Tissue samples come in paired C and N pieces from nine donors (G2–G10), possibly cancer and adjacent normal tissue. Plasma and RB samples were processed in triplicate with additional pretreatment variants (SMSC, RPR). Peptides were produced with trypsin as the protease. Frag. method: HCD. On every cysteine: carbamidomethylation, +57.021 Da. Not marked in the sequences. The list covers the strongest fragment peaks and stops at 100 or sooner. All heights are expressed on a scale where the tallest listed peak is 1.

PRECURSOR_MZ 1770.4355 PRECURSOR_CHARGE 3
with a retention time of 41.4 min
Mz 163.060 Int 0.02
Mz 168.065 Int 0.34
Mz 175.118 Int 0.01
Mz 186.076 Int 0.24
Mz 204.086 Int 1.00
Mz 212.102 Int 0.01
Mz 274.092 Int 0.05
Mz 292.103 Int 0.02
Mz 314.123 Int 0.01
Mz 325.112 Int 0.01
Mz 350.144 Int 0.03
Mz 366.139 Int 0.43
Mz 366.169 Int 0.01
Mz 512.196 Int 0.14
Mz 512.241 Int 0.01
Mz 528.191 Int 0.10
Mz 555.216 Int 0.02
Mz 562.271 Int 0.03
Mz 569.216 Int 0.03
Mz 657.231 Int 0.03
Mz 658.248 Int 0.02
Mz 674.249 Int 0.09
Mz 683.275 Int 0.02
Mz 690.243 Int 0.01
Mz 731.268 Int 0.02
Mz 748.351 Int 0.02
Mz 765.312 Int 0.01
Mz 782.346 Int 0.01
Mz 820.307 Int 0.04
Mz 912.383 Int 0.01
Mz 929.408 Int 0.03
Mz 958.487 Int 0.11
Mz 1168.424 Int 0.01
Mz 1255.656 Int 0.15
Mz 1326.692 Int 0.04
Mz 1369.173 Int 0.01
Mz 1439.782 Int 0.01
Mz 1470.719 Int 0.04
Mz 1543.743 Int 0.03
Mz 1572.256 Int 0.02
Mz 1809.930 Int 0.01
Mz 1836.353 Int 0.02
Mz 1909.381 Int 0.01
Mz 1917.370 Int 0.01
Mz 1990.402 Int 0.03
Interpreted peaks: 168.07 (ox HexNAc-2H2O), 175.12 (y1), 186.08 (ox HexNAc-H2O), 204.09 (ox HexNAc), 212.10 (b2), 274.09 (ox NeuAc-H2O), 292.10 (ox NeuAc), 366.14 (ox HexHexNAc), 366.17 (y6-NH3++), 512.20 (ox HexHexNAcFuc), 528.19 (ox Hex2HexNAc), 555.22 (b5), 562.27 (y5), 657.23 (ox HexHexNAcNeuAc), 683.28 (b6), 748.35 (y6), 765.31 (b7-NH3), 782.35 (b7), 912.38 (b8-NH3), 929.41 (b8), 958.49 (y8), 1255.66 (y11), 1326.69 (y12), 1369.17 (Y0++), 1439.78 (y13), 1470.72 (Y1++), 1543.74 (Y1+Fuc++), 1572.26 (Y2++)
Peptide call: NPNNDQVFPNGTLAPSIPIWGGSWR plus an N-glycan near 2571 Da; its composition is open, taking the precursor as the M+1 isotope peak (0.90)
Observed mass: 5308.285 Da